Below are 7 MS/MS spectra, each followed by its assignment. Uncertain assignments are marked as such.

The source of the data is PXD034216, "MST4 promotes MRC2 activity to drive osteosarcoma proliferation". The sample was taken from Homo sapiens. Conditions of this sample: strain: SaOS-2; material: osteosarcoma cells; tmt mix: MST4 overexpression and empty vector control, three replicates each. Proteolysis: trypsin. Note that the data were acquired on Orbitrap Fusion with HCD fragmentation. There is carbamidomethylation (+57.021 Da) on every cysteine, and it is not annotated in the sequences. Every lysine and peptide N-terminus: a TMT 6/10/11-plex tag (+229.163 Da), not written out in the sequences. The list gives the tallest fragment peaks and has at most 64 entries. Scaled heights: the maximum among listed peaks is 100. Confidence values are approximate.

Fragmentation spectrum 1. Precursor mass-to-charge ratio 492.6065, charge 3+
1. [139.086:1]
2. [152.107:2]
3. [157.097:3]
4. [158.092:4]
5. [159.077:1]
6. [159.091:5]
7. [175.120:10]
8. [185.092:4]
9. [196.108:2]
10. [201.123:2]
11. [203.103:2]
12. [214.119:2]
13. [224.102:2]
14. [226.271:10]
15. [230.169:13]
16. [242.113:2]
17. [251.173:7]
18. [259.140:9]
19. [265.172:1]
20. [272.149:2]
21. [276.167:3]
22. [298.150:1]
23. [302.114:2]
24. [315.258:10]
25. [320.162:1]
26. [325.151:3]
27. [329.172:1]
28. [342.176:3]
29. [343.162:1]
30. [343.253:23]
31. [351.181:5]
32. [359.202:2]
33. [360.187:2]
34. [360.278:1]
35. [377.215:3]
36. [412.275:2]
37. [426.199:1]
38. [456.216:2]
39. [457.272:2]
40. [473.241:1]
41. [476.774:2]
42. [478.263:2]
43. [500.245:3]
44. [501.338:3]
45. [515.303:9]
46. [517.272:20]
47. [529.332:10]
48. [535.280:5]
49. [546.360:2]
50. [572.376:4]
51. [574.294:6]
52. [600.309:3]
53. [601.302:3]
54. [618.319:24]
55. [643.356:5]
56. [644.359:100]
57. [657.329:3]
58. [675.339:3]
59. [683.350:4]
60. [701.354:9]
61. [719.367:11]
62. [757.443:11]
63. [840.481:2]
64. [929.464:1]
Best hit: unassigned

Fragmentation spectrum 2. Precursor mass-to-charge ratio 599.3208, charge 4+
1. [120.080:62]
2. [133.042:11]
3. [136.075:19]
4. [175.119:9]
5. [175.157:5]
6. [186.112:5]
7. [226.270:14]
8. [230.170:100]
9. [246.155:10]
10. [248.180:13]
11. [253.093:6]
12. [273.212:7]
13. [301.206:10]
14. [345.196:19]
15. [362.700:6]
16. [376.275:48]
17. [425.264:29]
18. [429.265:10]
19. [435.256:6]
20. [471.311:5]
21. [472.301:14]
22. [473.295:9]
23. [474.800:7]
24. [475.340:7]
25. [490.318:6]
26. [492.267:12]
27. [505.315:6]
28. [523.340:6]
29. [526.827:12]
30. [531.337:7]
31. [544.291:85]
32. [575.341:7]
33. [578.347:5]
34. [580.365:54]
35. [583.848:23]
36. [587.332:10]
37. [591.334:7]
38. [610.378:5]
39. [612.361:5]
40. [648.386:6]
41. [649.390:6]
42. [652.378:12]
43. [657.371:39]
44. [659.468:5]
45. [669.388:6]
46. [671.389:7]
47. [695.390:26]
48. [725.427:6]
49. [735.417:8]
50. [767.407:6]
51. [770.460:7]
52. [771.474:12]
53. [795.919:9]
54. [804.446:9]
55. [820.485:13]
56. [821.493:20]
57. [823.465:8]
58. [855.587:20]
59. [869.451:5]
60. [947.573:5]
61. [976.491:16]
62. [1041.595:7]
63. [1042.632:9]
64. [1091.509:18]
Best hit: AQDLFGDDHNKN(+0.98)GFK - confident, 99%
Modifications: deamidation on N12; Chemical formula: C98[13C]12H167N24[15N]3O32; Cleavages seen: 14 of 14; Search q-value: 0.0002
Peak identities: 120.080 -> F immonium; 230.170 -> cleaved tag; 253.093 -> int. DH; 273.212 -> a1; 301.206 -> b1; 376.275 -> y1; 429.265 -> b2; 435.256 -> y7(3+); 523.340 -> y2; 526.827 -> y5(2+); 544.291 -> b3; 575.341 -> y6-NH3(2+); 580.365 -> y3; 583.848 -> y6(2+); 587.332 -> int. NKN(+0.98); 652.378 -> y7(2+); 657.371 -> b4; 695.390 -> y4; 767.407 -> y9(2+); 795.919 -> y10(2+); 804.446 -> b5; 869.451 -> y11(2+); 976.491 -> b7; 1091.509 -> b8

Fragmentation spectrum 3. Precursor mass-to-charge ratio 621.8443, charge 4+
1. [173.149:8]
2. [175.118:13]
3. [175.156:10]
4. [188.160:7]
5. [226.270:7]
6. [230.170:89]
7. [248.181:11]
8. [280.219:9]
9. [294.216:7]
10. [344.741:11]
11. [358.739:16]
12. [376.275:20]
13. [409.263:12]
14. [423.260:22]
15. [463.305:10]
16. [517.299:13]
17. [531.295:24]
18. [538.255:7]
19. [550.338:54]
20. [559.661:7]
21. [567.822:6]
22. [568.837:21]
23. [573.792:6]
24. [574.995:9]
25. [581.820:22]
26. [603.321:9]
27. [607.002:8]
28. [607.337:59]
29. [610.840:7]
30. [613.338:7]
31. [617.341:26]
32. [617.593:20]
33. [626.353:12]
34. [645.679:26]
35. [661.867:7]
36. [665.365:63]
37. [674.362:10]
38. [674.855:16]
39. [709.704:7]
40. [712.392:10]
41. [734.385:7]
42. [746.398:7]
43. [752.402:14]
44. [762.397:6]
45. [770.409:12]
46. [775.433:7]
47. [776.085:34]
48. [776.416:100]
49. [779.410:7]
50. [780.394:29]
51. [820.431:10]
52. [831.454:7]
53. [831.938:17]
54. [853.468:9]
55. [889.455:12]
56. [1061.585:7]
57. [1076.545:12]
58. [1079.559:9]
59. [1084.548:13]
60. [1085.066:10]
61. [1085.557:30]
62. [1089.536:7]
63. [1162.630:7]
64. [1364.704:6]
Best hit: KEESETAN(+0.98)KNDSSK - fairly confident, 90% or KEESETANKN(+0.98)DSSK - doubtful, 10%
The doubt is over which residue is modified.
Modifications: deamidation on N8; Chemical formula: C93[13C]16H182N22[15N]4O38; Cleavages seen: 12 of 13; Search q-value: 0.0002
Peak identities for the first candidate: 230.170 -> cleaved tag; 294.216 -> b1(2+); 358.739 -> b2(2+); 376.275 -> y1; 423.260 -> b3(2+); 463.305 -> y2; 531.295 -> b5(2+); 550.338 -> y3; 568.837 -> y6(2+); 581.820 -> b6(2+); 607.337 -> b10(3+); 617.341 -> b7(2+); 617.593 -> p-NH3(4+); 626.353 -> y7(2+); 645.679 -> b11(3+); 661.867 -> y8(2+); 665.365 -> y4; 674.362 -> int. KNDS; 674.855 -> b8(2+); 712.392 -> y9(2+); 779.410 -> y5; 820.431 -> y11(2+); 1061.585 -> b5; 1162.630 -> b6

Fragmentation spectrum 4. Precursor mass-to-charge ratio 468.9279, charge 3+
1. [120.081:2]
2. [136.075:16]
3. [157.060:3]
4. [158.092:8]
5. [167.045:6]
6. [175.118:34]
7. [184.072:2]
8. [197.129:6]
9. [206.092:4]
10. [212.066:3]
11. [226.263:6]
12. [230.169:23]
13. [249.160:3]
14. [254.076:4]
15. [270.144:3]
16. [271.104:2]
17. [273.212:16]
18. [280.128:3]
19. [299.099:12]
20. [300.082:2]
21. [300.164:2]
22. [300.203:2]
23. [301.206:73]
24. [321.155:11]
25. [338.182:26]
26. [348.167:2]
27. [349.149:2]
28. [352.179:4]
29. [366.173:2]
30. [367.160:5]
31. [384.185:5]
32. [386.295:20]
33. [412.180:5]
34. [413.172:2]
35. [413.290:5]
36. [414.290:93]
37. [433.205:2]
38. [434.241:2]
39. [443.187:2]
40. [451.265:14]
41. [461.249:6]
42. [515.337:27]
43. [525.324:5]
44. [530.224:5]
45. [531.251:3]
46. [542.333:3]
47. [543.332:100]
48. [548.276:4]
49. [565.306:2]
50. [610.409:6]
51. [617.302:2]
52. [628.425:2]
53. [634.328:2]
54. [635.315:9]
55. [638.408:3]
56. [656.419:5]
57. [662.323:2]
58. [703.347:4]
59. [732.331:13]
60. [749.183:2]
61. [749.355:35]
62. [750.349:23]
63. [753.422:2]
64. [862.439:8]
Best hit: ALELDS(-18.01)NLYR - tentative, 50% or ALELD(-18.01)SNLYR - tentative, 40%
The doubt is over which residue is modified.
Peak identities for the first candidate: 136.075 -> Y immonium; 158.092 -> y1-NH3; 175.118 -> y1; 184.072 -> int. S(-18.01)N; 230.169 -> cleaved tag; 273.212 -> a1; 299.099 -> int. DS(-18.01)N; 301.206 -> b1; 321.155 -> y2-NH3; 338.182 -> y2; 366.173 -> y6-H2O(2+); 386.295 -> a2; 412.180 -> int. LDS(-18.01)N; 414.290 -> b2; 434.241 -> y3-NH3; 451.265 -> y3; 515.337 -> a3; 525.324 -> b3-H2O; 543.332 -> b3; 548.276 -> y4-NH3; 565.306 -> y4; 617.302 -> y5-NH3; 628.425 -> a4; 634.328 -> y5; 638.408 -> b4-H2O; 656.419 -> b4; 732.331 -> y6-NH3; 749.355 -> y6; 862.439 -> y7

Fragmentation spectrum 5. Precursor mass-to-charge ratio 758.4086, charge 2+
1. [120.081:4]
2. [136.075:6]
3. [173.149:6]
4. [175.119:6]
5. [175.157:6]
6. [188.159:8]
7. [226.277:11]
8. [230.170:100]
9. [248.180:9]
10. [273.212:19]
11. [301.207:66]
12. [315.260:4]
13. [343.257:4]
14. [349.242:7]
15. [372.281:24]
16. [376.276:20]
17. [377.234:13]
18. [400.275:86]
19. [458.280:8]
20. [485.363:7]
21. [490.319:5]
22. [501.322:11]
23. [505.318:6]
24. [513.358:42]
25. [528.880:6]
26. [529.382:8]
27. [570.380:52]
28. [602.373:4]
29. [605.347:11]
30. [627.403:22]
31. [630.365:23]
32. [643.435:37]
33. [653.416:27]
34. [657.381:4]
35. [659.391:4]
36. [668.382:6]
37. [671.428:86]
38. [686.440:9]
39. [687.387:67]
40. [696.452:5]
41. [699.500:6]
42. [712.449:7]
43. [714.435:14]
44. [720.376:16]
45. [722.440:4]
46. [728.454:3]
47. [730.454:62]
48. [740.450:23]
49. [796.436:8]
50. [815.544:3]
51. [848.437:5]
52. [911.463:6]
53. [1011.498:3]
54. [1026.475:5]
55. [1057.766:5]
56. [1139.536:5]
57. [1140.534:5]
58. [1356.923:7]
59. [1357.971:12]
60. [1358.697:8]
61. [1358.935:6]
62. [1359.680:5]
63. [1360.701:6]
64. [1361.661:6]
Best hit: FIN(+0.98)DQYEK - fairly confident, 90%
Modifications: deamidation on N3; Chemical formula: C64[13C]8H108N12[15N]2O21; Cleavages seen: 7 of 7; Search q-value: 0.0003
Peak identities: 120.081 -> F immonium; 136.075 -> Y immonium; 230.170 -> cleaved tag; 349.242 -> a1; 376.276 -> y1; 377.234 -> b1; 490.319 -> b2; 505.318 -> y2; 605.347 -> b3; 668.382 -> y3; 720.376 -> b4; 796.436 -> y4; 848.437 -> b5; 911.463 -> y5; 1011.498 -> b6; 1026.475 -> y6; 1140.534 -> b7

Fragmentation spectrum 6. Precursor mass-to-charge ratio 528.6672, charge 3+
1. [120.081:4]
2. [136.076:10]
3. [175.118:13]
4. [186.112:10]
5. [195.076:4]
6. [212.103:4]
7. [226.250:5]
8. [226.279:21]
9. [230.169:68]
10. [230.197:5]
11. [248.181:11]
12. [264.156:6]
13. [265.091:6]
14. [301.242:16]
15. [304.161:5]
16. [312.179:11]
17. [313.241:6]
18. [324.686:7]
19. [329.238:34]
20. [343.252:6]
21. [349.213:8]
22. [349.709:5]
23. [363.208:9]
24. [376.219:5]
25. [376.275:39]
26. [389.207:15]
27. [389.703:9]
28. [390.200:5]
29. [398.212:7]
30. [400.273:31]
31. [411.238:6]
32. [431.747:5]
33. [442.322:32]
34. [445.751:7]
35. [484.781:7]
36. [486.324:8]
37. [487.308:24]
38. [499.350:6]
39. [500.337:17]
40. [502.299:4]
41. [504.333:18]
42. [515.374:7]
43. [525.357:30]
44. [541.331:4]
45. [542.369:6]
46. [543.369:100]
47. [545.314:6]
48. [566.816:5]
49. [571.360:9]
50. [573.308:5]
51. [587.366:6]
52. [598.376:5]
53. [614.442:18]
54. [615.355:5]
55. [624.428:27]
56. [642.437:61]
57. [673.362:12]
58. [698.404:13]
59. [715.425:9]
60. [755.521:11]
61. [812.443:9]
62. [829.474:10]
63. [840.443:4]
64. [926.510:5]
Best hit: VLTVINQT(-18.01)QK - fairly confident, 90%
Modifications: dehydration on T8; Chemical formula: C66[13C]8H128N16[15N]2O19; Cleavages seen: 9 of 9; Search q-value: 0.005
Peak identities: 212.103 -> int. QT(-18.01); 230.169 -> cleaved tag; 301.242 -> a1; 329.238 -> b1; 349.213 -> y4-H2O(2+); 349.709 -> y4-NH3(2+); 376.275 -> y1; 442.322 -> b2; 486.324 -> y2-H2O; 487.308 -> y2-NH3; 504.333 -> y2; 515.374 -> a3; 525.357 -> b3-H2O; 543.369 -> b3; 587.366 -> y3; 614.442 -> a4; 624.428 -> b4-H2O; 642.437 -> b4; 698.404 -> y4-NH3; 715.425 -> y4; 755.521 -> b5; 812.443 -> y5-NH3; 829.474 -> y5

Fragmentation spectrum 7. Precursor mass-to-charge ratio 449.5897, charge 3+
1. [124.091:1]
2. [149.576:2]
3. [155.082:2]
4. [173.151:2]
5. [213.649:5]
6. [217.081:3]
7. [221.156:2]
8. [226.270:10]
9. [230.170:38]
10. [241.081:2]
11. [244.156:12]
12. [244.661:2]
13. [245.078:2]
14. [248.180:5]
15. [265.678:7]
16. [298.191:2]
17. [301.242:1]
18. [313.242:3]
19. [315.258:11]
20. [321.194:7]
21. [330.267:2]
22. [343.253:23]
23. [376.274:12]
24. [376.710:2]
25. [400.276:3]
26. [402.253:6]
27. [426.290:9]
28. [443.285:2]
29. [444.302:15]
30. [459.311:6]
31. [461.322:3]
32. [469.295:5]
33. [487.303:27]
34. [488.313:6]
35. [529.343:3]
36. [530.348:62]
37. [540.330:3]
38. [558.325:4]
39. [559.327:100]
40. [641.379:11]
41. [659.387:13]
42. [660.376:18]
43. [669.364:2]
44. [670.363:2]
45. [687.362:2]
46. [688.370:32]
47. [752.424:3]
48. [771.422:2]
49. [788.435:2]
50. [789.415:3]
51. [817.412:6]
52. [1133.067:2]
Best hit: ITDEEAT(-18.01)K - fairly confident, 90%
Modifications: dehydration on T7; Chemical formula: C53[13C]8H101N11[15N]2O20; Cleavages seen: 7 of 7; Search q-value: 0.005
Peak identities: 155.082 -> int. AT(-18.01); 217.081 -> int. TD; 221.156 -> y2-H2O(2+); 230.170 -> cleaved tag; 245.078 -> int. DE; 265.678 -> y3(2+); 315.258 -> a1; 321.194 -> y4-H2O(2+); 343.253 -> b1; 376.274 -> y1; 426.290 -> b2-H2O; 444.302 -> b2; 459.311 -> y2; 530.348 -> y3; 559.327 -> b3; 641.379 -> y4-H2O; 659.387 -> y4; 660.376 -> a4; 670.363 -> b4-H2O; 688.370 -> b4; 788.435 -> y5; 789.415 -> a5; 817.412 -> b5